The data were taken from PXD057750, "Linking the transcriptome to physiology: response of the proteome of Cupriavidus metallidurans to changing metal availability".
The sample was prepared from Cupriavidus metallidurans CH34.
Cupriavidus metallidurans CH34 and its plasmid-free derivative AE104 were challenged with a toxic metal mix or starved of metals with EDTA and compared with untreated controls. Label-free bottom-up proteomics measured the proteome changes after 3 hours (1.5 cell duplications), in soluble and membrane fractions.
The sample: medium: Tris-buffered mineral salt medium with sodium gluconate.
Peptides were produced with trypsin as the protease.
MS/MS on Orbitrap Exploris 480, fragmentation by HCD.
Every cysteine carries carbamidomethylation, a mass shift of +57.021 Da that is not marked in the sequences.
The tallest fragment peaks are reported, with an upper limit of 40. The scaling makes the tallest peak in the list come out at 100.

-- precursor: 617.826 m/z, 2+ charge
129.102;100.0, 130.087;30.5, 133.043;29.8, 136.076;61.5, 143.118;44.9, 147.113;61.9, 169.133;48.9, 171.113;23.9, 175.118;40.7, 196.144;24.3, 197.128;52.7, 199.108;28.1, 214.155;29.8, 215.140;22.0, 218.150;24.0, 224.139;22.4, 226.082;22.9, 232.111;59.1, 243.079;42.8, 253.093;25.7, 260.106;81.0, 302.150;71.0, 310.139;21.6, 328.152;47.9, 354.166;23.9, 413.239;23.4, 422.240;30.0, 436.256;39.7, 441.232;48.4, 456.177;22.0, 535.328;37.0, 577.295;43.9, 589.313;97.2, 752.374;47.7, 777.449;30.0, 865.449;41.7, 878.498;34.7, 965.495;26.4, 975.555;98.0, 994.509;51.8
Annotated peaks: y1-H2O at 129.102, y1-NH3 at 130.087, immonium C(cam) at 133.043, y1 at 147.113, y2 at 218.150, a2 at 232.111, b2 at 260.106, internal-PTE-H2O at 310.139, internal-PTE at 328.152, internal-EIVA at 413.239, y4 at 436.256, internal-PTEI at 441.232, y5 at 535.328, y7 at 777.449, y8 at 878.498, y9 at 975.555
Sequences that fit:
1. VCPTEIVAFAK (prob. 0.99)
Chemical formula: C56H91N13O16S
Calculated monoisotopic mass: 1233.6427 Da
Matched intensity: 45%
Backbone bonds with an ion: 7 of 10
Source protein: Alkyl hydroperoxide reductase C (ahpC, Q1LLZ7)
Protein positions: 56-66
Species: Cupriavidus metallidurans
Measured neutral mass: 1233.637 Da
Order taken from the database: V1-C2, E5-I6, A8-F9